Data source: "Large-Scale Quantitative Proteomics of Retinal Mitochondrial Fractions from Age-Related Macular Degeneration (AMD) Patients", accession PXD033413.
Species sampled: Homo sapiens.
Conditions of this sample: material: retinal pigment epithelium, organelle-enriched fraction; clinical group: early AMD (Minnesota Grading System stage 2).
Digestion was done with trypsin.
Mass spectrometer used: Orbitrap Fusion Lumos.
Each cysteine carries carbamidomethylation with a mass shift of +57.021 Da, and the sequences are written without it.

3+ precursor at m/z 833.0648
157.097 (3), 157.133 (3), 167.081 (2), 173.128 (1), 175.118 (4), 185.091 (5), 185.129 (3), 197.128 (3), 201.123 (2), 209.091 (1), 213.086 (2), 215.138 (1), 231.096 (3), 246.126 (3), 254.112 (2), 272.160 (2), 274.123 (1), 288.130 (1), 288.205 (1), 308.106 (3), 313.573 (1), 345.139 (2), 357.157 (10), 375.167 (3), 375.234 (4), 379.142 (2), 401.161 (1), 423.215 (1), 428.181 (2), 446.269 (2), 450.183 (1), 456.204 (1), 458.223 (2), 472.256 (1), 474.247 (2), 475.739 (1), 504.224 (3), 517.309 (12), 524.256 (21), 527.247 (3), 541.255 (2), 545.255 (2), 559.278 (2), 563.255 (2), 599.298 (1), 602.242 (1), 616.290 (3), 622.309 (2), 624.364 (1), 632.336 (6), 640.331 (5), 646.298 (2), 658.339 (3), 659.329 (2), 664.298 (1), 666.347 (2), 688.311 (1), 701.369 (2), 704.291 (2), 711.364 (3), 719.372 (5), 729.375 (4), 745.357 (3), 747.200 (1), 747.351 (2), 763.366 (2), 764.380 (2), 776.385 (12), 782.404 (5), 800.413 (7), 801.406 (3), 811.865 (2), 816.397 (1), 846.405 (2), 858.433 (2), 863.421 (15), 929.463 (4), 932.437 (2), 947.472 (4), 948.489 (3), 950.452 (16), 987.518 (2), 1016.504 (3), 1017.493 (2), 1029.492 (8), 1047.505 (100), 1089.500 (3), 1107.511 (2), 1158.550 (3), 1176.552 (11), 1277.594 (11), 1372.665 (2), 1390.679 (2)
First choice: LASGETVAAFCLTEPSSGSDAASIR
Match confidence: 99%
Theoretical neutral mass: 2496.1802 Da; Order taken from the database: L1-A2, G4-E5
Ions assigned: 157.097 is int PS-CO | 157.133 is a2 | 167.081 is int PS-H2O | 173.128 is int TV-CO | 175.118 is y1 | 185.091 is int PS | 185.129 is b2 | 197.128 is int LT-H2O | 201.123 is int TV | 213.086 is int ET-H2O | 215.138 is int LT | 231.096 is int ET | 246.126 is int CL-CO | 272.160 is b3 | 274.123 is int CL | 288.205 is y2 | 308.106 is int FC | 345.139 is int ASGE | 357.157 is int CLT-H2O | 375.167 is int CLT | 375.234 is y3 | 379.142 is int AFC | 446.269 is y4 | 450.183 is int AAFC | 458.223 is b5 | 517.309 is y5 | 524.256 is y11^2 | 541.255 is b6-H2O | 559.278 is b6 | 632.336 is y6 | 640.331 is b7-H2O | 658.339 is b7 | 711.364 is b8-H2O | 719.372 is y7 | 729.375 is b8 | 776.385 is y8 | 782.404 is b9-H2O | 800.413 is b9 | 863.421 is y9 | 929.463 is b10-H2O | 932.437 is y10-H2O | 947.472 is b10 | 950.452 is y10 | 1029.492 is y11-H2O | 1047.505 is y11 | 1089.500 is b11-H2O | 1107.511 is b11 | 1176.552 is y12 | 1277.594 is y13 | 1372.665 is y14-H2O | 1390.679 is y14